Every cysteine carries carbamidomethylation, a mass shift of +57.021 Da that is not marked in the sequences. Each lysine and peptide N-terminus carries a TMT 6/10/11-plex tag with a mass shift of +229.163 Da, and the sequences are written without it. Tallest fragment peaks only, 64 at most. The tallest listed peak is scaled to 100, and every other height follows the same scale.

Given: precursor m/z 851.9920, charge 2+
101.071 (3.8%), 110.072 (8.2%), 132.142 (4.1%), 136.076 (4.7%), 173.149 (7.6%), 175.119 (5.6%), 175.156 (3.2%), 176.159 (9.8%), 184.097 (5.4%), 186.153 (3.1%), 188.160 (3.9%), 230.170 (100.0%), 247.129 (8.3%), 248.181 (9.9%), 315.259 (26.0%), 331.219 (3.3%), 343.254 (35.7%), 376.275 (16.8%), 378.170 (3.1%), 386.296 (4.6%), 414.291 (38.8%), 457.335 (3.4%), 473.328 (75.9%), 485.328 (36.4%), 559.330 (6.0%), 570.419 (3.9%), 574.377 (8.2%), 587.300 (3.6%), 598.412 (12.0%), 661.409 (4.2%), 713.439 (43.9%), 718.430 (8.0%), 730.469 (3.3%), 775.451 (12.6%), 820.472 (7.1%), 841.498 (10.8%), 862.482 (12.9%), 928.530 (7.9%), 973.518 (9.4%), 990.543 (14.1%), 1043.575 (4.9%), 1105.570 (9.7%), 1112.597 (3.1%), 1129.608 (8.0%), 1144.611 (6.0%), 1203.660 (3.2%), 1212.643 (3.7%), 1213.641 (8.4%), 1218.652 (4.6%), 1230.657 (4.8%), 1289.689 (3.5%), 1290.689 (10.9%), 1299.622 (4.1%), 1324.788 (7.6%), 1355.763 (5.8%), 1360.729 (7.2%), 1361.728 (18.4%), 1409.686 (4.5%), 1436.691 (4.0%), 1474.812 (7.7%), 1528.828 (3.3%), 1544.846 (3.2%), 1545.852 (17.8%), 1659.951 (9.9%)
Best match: IAALDQSGGSTPK
Confidence in the match: confident, 99%
Also possible: none
Mods: only the fixed ones | Precursor error: +1.6 ppm | Share of listed intensity explained: 70% | Cleavages seen: 12 of 12 | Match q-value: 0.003 | Species: Staphylococcus aureus | Measured neutral mass: 1701.969 Da | Peptide ends: one end was not made by the enzyme | Residues the ladder does not order: none
Ion assignments:
immonium Q 101.071
intact tag 230.170
a1 315.259
b1 343.254
y1 376.275
a2 386.296
b2 414.291
a3 457.335
y2 473.328
b3 485.328
a4 570.419
y3 574.377
b4 598.412
y4 661.409
b5 713.439
y5 718.430
y6 775.451
b6 841.498
y7 862.482
b7 928.530
y8-NH3 973.518
y8 990.543
y9 1105.570
b10 1129.608
b11-H2O 1212.643
y10 1218.652
b11 1230.657
y11 1289.689
y12 1360.729

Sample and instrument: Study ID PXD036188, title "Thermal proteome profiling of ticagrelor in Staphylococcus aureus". Taxonomy: Staphylococcus aureus. Recorded for this sample: tmt mix: ticagrelor doses and temperatures (2D thermal proteome profiling). Digest: trypsin. The peptides were measured on Q Exactive.